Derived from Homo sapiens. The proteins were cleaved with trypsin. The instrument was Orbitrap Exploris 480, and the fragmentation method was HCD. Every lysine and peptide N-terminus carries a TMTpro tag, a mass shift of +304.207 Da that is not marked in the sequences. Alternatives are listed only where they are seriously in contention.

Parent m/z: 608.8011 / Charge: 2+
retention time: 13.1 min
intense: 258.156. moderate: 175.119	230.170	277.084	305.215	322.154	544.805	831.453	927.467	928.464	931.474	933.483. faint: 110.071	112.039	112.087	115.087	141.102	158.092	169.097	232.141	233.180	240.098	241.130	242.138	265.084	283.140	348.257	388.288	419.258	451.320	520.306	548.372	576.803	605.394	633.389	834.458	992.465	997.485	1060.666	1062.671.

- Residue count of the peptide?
  7 residues.

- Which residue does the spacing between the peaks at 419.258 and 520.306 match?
  Spacing 101.048 -> threonine (T), residue mass 101.048.

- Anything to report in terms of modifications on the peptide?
  Yes. To report: oxidation on M4 and oxidation on M6.

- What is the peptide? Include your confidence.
  NTLM[Oxidation]DM[Oxidation]R [0.99]

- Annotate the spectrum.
  258.156 -> y2-64; 175.119 -> y1; 305.215 -> cleaved tag; 831.453 -> b5-64; 322.154 -> y2; 520.306 -> b2; 158.092 -> y1-17; 633.389 -> b3; 112.087 -> immonium R-17; 419.258 -> b1; 576.803 -> p-64^2; 605.394 -> a3

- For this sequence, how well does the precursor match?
  The calculated m/z is 608.8029, so the error is -2.9 ppm.